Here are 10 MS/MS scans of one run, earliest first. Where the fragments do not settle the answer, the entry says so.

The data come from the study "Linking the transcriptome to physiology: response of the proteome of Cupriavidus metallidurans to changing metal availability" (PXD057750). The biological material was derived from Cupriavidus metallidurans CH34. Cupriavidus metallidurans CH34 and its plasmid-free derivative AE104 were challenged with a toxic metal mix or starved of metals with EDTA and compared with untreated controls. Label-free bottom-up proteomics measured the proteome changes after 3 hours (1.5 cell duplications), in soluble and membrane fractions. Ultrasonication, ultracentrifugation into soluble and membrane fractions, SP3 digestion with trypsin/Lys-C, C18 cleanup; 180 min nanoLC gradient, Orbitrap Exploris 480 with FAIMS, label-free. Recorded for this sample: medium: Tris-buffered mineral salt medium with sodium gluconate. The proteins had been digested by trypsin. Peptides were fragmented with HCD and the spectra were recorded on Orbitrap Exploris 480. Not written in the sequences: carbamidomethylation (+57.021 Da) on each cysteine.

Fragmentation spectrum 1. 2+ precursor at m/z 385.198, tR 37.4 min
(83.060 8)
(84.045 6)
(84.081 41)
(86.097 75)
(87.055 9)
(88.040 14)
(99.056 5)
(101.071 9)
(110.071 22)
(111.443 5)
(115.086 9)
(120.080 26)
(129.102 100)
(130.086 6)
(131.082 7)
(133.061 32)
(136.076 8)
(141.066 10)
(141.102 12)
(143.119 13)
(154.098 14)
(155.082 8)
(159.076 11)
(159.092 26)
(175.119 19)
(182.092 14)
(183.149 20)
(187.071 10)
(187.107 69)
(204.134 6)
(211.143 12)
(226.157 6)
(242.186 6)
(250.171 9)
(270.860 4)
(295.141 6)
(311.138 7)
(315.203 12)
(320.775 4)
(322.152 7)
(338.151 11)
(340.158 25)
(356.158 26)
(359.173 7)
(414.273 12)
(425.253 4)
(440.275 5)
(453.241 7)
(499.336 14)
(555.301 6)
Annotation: -
Possible identities: no confident match

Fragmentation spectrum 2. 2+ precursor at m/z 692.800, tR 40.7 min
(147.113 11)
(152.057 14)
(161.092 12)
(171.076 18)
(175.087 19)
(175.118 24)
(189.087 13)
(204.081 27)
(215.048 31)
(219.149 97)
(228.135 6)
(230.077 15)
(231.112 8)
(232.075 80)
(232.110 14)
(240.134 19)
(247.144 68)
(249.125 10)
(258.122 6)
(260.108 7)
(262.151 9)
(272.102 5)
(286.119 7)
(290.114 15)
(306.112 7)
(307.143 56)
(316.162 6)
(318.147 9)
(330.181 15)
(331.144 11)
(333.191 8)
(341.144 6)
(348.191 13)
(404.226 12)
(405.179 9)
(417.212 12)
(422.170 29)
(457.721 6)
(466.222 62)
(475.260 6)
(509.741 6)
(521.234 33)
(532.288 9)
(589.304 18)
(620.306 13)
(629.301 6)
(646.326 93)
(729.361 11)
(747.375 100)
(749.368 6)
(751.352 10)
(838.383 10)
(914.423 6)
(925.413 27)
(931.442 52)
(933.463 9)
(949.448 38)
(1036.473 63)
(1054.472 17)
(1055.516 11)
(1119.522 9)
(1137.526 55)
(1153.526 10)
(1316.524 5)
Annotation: -
Possible identities: unknown

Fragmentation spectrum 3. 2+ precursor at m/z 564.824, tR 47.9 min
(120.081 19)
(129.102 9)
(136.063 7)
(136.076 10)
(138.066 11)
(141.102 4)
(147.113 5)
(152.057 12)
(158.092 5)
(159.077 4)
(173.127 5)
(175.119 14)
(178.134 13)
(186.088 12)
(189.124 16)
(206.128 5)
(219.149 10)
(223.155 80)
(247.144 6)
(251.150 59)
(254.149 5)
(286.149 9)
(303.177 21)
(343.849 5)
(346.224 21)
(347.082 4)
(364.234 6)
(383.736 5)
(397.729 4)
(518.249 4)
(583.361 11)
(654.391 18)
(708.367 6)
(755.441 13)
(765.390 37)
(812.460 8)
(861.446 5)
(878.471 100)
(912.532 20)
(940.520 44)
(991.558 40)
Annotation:
y2	189.12
b8-H2O 2+	397.73
b5	583.36
b6	654.39
b7	755.44
b8	812.46
a9	912.53
b9	940.52
Possible identities:
1. IREIAATGQLG, 80%

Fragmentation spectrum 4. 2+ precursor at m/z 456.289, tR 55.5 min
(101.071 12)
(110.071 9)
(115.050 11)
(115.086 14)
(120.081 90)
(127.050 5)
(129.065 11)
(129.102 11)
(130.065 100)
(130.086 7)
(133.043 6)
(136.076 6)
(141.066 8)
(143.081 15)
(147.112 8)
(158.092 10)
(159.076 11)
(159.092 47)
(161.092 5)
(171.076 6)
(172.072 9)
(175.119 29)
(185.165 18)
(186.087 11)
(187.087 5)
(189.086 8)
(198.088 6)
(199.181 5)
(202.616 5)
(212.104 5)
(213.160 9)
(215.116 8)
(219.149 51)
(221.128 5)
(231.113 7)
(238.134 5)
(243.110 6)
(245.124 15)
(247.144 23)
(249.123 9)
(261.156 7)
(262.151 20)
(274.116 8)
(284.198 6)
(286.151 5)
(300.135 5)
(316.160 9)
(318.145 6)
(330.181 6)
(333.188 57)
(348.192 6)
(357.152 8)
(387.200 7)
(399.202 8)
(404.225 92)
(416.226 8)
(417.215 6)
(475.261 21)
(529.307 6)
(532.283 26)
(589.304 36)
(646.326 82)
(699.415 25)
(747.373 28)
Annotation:
y1-NH3	158.09
y1	175.12
a2	185.17
b2	213.16
y2-NH3	245.12
y2	262.15
b3	284.20
y4-NH3	399.20
y4	416.23
y5	529.31
y7	699.42
Possible identities:
1. IVAVLPGSR, 85%
Mods: none
Chemical formula: C41H74N12O11
Order not fixed by the main ion series: I1-V2, P6-G7
Probable co-eluting peptide: VFTSWTGGGAAASR [z=3] - b2 247.14, y3 333.19, b3 348.19, y4 404.23, y5 475.26, y6 532.28, y7 589.30, y8 646.33, y9 747.37

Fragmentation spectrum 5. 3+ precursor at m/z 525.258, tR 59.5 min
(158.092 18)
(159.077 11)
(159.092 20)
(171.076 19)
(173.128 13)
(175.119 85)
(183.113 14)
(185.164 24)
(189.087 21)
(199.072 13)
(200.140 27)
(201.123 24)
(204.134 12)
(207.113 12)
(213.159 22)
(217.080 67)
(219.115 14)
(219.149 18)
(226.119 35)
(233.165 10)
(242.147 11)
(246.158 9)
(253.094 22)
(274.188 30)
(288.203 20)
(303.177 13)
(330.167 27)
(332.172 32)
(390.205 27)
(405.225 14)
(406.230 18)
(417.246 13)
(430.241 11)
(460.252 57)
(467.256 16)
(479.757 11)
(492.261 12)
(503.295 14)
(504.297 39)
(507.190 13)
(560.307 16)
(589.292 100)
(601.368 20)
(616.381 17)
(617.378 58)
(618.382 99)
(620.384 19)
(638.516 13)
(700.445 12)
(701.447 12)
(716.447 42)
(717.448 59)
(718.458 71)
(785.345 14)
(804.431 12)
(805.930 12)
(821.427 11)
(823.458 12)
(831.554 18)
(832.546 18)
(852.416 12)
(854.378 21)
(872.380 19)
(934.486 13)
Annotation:
y1-NH3	158.09
y1	175.12
y2	274.19
internal SIE	330.17
y4	460.25
y5	589.29
b7	785.35
b8-H2O	854.38
b8	872.38
Possible identities:
1. FNLHTGDSIEGEVR, 80%

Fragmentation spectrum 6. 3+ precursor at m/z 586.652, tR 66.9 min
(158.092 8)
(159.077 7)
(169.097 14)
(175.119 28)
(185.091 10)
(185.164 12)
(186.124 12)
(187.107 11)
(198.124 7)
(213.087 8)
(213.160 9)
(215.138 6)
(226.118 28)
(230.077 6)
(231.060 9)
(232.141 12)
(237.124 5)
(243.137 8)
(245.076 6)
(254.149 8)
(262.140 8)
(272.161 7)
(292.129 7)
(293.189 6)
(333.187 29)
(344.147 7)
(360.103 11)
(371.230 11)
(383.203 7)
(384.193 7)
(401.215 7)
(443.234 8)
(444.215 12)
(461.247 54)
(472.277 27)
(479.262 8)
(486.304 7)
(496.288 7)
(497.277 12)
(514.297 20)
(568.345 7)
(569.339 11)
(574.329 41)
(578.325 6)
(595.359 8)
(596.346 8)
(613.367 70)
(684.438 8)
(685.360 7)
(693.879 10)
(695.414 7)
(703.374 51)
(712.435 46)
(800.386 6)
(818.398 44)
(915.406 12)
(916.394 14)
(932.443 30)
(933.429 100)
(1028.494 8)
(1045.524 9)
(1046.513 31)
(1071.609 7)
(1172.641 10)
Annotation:
y1-NH3	158.09
b2	159.08
y1	175.12
b3-H2O	254.15
b3	272.16
b8 2+	401.22
b9 2+	479.26
Possible identities:
1. SAISQARSRLGPEVMR, 50%

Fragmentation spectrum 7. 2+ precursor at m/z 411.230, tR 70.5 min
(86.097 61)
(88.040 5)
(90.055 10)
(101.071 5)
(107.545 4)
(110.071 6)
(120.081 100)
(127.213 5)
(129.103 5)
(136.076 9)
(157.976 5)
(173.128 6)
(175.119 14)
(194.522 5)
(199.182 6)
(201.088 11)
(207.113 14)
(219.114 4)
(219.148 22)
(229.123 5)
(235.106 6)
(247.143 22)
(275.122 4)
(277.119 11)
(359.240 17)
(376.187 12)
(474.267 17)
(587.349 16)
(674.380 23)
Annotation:
L/I immonium	86.10
D immonium	88.04
F immonium	120.08
y1	175.12
a2	207.11
y4-NH3 2+	229.12
b2	235.11
y3	359.24
y4	474.27
y5	587.35
y6	674.38
Possible identities:
1. FSIDIAR, 90%
Mods: none
Chemical formula: C37H60N10O11
Order not fixed by the main ion series: I5-A6

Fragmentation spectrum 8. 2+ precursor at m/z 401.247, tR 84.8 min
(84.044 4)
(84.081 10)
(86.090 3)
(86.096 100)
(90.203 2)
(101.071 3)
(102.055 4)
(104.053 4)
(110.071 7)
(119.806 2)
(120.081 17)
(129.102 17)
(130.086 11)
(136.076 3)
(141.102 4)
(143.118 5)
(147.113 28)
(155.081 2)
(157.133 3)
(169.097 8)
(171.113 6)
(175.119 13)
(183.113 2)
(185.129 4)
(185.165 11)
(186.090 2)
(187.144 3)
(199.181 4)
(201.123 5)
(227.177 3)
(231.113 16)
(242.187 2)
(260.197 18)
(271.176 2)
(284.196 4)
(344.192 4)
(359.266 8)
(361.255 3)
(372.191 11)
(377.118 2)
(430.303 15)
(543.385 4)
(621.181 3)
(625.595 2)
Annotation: -
Possible identities: unidentified

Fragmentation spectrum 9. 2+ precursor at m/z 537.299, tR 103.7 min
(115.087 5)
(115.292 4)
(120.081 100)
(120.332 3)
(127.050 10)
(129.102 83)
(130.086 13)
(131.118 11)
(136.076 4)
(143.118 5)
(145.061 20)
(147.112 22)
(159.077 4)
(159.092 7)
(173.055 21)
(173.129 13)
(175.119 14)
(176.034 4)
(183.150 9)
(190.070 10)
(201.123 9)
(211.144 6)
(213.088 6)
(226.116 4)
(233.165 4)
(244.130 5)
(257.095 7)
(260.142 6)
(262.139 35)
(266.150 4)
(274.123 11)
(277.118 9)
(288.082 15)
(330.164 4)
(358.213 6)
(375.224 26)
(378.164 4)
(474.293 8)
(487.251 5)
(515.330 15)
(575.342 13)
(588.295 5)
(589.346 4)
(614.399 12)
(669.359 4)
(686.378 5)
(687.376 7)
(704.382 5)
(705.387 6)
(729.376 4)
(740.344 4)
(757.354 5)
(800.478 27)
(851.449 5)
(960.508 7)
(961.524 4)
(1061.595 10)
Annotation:
W immonium	159.09
y1	175.12
b2	274.12
y5	515.33
y6	614.40
b6	729.38
y7	800.48
y8	960.51
Possible identities:
1. ICWVGLGLR, 90%
Mods: only the fixed ones
Chemical formula: C49H80N14O11S
Order not fixed by the main ion series: G5-L6, G7-L8
Probable co-eluting peptide: DGDMKPLFETVLDK [z=3] - y1 147.11, b2 173.06, y2 262.14, b3 288.08, y3 375.22, y4 474.29, y5 575.34, y6 704.38, b7 757.35, y7 851.45, y9 1061.60

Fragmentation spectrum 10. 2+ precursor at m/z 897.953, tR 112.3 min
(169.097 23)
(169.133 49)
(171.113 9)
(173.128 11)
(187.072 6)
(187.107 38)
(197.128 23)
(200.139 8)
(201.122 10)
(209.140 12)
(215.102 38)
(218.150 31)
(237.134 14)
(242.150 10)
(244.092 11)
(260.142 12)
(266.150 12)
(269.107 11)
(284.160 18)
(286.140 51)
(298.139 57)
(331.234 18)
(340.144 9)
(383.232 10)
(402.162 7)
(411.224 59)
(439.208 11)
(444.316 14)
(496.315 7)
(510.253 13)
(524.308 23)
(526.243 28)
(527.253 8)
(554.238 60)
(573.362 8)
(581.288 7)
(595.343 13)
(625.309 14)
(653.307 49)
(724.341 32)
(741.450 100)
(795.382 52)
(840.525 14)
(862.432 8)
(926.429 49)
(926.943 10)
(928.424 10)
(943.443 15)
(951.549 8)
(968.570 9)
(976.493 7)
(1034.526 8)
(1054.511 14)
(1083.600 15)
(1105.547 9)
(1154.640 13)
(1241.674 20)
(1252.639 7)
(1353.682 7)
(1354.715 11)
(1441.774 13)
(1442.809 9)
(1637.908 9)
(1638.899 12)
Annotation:
b2	187.07
y9	1034.53
y10	1105.55
y11	1252.64
y12	1353.68
Possible identities:
1. GEALATFASPQLFEASR, 60%